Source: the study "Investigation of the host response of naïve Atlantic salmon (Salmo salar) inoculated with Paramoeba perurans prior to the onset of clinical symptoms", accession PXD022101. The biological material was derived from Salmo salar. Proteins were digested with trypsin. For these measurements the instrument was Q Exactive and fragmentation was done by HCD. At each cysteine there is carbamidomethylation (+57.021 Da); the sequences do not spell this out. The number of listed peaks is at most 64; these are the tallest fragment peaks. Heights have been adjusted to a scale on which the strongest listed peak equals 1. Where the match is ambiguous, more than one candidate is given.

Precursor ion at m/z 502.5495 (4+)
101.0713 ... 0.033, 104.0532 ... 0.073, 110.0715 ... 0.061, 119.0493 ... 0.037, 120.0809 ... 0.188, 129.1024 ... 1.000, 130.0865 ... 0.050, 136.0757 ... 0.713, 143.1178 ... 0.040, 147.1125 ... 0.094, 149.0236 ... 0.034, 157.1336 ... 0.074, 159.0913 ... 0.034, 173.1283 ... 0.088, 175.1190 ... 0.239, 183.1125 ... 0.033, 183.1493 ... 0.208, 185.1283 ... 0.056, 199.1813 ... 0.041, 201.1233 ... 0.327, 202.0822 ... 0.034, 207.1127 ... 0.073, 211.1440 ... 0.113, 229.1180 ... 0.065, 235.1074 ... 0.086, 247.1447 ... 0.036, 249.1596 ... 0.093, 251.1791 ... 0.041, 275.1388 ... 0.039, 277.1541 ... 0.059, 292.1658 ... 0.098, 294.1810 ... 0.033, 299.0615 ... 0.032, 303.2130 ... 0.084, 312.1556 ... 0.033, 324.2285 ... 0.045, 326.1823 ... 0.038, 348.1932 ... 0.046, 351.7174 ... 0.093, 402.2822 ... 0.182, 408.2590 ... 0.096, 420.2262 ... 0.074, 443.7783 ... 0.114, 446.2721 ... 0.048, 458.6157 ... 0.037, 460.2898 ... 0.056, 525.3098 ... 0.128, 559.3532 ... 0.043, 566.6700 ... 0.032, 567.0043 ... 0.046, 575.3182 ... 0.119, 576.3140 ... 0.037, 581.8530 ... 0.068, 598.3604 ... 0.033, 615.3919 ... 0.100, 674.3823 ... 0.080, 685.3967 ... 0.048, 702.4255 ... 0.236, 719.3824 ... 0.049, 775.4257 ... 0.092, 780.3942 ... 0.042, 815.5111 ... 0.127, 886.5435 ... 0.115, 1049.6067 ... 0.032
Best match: YKQSKPILYALSNVVKR (confident)
Mods: none; Chemical formula: C93H155N25O24; Precursor mass error: +0.6 ppm; Intensity explained: 61%; Cleavages seen: 12 of 16; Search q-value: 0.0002
Marked peaks: {"175.1190": "y1", "303.2130": "y2", "402.2822": "y3", "251.1791": "y4^2+", "615.3919": "y5", "702.4255": "y6", "351.7174": "y6^2+", "815.5111": "y7", "408.2590": "y7^2+", "886.5435": "y8", "443.7783": "y8^2+", "1049.6067": "y9", "525.3098": "y9^2+", "581.8530": "y10^2+", "292.1658": "b2", "420.2262": "b3", "598.3604": "y5-NH3", "685.3967": "y6-NH3", "275.1388": "b2-NH3", "157.1336": "internal-AL-CO", "173.1283": "internal-LS-CO", "183.1125": "internal-LS-H2O", "183.1493": "internal-PI-CO", "185.1283": "internal-AL", "201.1233": "internal-LS", "202.0822": "internal-SN", "207.1127": "internal-YA-CO", "211.1440": "internal-PI", "235.1074": "internal-YA", "249.1596": "internal-LY-CO", "277.1541": "internal-LY", "324.2285": "internal-PIL", "348.1932": "internal-LYA", "101.0713": "imm. Q", "136.0757": "imm. Y"}